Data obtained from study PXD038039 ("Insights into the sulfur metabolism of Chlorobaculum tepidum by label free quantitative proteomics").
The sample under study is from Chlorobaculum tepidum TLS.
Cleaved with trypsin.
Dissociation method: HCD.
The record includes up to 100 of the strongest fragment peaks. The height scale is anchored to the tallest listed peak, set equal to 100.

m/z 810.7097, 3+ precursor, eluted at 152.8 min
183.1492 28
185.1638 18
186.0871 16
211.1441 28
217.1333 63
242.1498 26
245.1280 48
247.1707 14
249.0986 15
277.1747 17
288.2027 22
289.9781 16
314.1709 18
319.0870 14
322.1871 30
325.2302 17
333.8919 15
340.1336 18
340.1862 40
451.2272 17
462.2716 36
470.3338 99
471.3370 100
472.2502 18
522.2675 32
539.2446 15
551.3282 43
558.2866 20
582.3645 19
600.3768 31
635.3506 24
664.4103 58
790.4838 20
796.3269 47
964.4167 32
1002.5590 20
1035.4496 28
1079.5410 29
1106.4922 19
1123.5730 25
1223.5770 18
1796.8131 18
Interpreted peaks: 249.10 -> b2; 314.17 -> int LAE; 322.19 -> y2; 451.23 -> y3; 522.27 -> y4; 635.35 -> y5; 796.33 -> b7; 964.42 -> b9; 1035.45 -> b10; 1079.54 -> y9; 1106.49 -> b11
Top hit: [Gln->pyro-Glu]-QHIGFDDPAAATGSSEEVLAEFR
Probability correct: 0.99
Formula: C106H156N28O38
Theoretical neutral mass: 2429.1135 Da
Mass error: -2.6 ppm
Bonds covered: 10 of 22
Protein: Arsenate reductase (arsC, Q8KBQ9)
Position in protein: 99-121
Protein's organism: Chlorobaculum tepidum
Precursor neutral mass: 2429.107 Da
Order not fixed by the main ion series: Q1-H2, I3-D7, P8-A9, T12-S14, S15-V18, F22-R23